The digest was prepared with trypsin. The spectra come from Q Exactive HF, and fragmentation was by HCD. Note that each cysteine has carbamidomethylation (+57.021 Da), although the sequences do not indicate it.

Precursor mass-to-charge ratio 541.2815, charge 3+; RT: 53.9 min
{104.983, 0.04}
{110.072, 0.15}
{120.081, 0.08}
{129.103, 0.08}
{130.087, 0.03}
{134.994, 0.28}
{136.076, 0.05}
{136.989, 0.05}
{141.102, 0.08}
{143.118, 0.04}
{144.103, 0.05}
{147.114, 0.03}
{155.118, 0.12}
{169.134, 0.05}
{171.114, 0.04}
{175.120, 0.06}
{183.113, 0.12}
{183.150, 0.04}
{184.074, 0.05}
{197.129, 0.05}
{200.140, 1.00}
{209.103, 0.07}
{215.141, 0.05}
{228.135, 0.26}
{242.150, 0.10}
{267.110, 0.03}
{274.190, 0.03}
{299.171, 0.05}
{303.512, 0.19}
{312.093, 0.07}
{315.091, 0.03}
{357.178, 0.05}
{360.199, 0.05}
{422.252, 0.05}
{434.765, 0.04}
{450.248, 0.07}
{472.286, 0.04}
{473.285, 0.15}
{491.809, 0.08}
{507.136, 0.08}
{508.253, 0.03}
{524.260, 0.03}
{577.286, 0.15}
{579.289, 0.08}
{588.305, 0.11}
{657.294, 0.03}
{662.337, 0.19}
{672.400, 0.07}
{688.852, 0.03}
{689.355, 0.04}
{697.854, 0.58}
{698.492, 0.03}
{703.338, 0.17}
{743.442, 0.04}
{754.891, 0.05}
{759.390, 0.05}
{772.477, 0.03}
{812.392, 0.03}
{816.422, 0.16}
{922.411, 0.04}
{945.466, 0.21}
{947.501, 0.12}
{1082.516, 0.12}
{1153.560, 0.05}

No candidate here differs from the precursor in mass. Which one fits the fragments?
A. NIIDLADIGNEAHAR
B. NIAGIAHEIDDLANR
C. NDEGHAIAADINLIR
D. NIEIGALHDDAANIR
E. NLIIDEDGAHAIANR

NIAGIAHEIDDLANR, candidate B.

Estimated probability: 99%
Marked peaks: 200.14 a2 | 697.85 y13(2+) | 228.14 b2 | 945.47 y8 | 662.34 y12(2+) | 703.34 y6 | 816.42 y7 | 473.29 y4 | 577.29 y10(2+) | 110.07 imm. H | 1082.52 y9 | 588.31 y5 | 242.15 int. IAG | 209.10 int. AH | 175.12 y1 | 299.17 b3 | 360.20 y3 | 1153.56 y10 | 689.36 y13-H2O(2+) iso1 | 171.11 int. GI | 143.12 int. GI-CO | 688.85 y13-H2O(2+) | 267.11 int. HE